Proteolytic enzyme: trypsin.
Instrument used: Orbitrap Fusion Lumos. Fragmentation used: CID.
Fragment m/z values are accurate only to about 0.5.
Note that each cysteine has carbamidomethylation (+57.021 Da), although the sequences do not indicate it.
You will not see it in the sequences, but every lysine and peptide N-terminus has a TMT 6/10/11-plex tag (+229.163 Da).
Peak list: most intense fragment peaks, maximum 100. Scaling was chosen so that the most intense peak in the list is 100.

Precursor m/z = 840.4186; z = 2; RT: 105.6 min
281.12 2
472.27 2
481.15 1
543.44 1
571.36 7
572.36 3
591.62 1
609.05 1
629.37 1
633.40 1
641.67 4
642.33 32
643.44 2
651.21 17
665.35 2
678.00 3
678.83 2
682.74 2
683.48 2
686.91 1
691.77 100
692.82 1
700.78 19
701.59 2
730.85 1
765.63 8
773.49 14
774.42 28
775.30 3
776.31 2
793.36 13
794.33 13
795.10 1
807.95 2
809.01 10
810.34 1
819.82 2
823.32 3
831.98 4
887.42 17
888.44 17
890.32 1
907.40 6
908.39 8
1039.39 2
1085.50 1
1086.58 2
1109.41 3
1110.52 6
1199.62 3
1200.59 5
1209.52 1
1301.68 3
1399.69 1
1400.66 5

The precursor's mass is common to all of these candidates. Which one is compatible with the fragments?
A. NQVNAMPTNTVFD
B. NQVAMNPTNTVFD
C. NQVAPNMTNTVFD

Result: B, NQVAMNPTNTVFD.

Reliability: very strong
Labelled peaks: y2 = 281.12 | b2 = 472.27 | b3 = 571.36 | b3+i = 572.36 | b4 = 642.33 | b4+i = 643.44 | b5 = 773.49 | y7 = 793.36 | b6 = 887.42 | y8 = 907.40 | b8 = 1085.50 | y10 = 1109.41 | b9 = 1199.62 | b11 = 1399.69